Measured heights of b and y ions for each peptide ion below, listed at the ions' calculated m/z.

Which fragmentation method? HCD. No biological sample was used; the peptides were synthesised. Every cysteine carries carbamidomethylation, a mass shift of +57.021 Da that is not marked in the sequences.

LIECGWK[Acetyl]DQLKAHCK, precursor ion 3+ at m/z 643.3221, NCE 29
- 147.11 = 600 <y1>
- 227.18 = 3701 <b2>
- 307.14 = 1800 <y2>
- 356.22 = 700 <b3>
- 444.20 = 900 <y3>
- 500.26 = 600 <y8²⁺>
- 515.24 = 1200 <y4>
- 516.25 = 200 <b4>
- 585.31 = 2199 <y9²⁺>
- 678.35 = 1100 <y10²⁺>
- 706.86 = 5097 <y11²⁺>
- 707.36 = 4199 <b11²⁺>
- 756.42 = 100 <y6>
- 786.87 = 4899 <y12²⁺>
- 851.40 = 9999 <y13²⁺>
- 884.48 = 700 <y7>
- 907.94 = 2099 <y14²⁺>
- 999.50 = 1200 <y8>
- 1169.61 = 800 <y9>
- 1413.72 = 200 <b11>

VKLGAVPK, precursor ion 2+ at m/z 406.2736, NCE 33
- 147.11 = 1500 <y1>
- 228.17 = 900 <b2>
- 244.17 = 9999 <y2>
- 341.25 = 400 <b3>
- 343.23 = 400 <y3>
- 356.74 = 1300 <y7²⁺>
- 414.27 = 200 <y4>
- 469.31 = 1400 <b5>
- 471.29 = 1899 <y5>
- 568.38 = 300 <b6>
- 584.38 = 4199 <y6>
- 712.47 = 800 <y7>

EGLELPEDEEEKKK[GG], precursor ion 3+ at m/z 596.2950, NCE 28
- 187.07 = 300 <b2>
- 300.16 = 200 <b3>
- 389.25 = 100 <y2>
- 429.20 = 200 <b4>
- 510.25 = 200 <y7²⁺>
- 517.35 = 100 <y3>
- 574.78 = 300 <y8²⁺>
- 623.30 = 9999 <y9²⁺>
- 646.39 = 100 <y4>
- 679.84 = 2500 <y10²⁺>
- 744.36 = 900 <y11²⁺>
- 800.91 = 300 <y12²⁺>
- 829.42 = 200 <y13²⁺>
- 904.47 = 100 <y6>
- 1019.50 = 300 <y7>
- 1148.54 = 100 <y8>
- 1245.60 = 300 <y9>

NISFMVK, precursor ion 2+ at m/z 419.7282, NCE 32
- 147.11 = 5497 <y1>
- 228.13 = 1400 <b2>
- 246.18 = 6298 <y2>
- 315.17 = 100 <b3>
- 377.22 = 3899 <y3>
- 524.29 = 2199 <y4>
- 611.32 = 9999 <y5>
- 724.41 = 600 <y6>

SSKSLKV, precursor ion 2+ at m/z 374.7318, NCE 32
- 118.09 = 9101 <y1>
- 175.07 = 4299 <b2>
- 246.18 = 9999 <y2>
- 287.70 = 1999 <y5²⁺>
- 303.17 = 3899 <b3>
- 316.19 = 1300 <b6²⁺>
- 331.22 = 3999 <y6²⁺>
- 359.27 = 1600 <y3>
- 390.20 = 7099 <b4>
- 446.30 = 7499 <y4>
- 503.28 = 5200 <b5>
- 574.39 = 5698 <y5>
- 631.38 = 1800 <b6>
- 661.42 = 2199 <y6>

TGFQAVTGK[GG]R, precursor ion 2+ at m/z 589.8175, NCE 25
- 159.08 = 400 <b2>
- 175.12 = 700 <y1>
- 306.14 = 1899 <b3>
- 417.26 = 400 <y2>
- 434.20 = 2600 <b4>
- 437.25 = 1600 <y7²⁺>
- 474.28 = 3601 <y3>
- 505.24 = 3100 <b5>
- 510.78 = 3200 <y8²⁺>
- 539.29 = 1000 <y9²⁺>
- 575.33 = 9999 <y4>
- 604.31 = 2099 <b6>
- 674.39 = 7499 <y5>
- 705.36 = 600 <b7>
- 745.43 = 8700 <y6>
- 873.49 = 3000 <y7>
- 1004.52 = 400 <b9>
- 1020.56 = 200 <y8>

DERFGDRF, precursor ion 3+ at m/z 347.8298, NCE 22
- 166.09 = 5497 <y1>
- 201.09 = 600 <b3²⁺>
- 219.11 = 200 <y3²⁺>
- 245.08 = 500 <b2>
- 247.62 = 500 <y4²⁺>
- 321.16 = 800 <y5²⁺>
- 322.19 = 1200 <y2>
- 399.21 = 9999 <y6²⁺>
- 401.18 = 1700 <b3>
- 437.21 = 4099 <y3>
- 463.73 = 6000 <y7²⁺>
- 494.24 = 6498 <y4>
- 641.30 = 1400 <y5>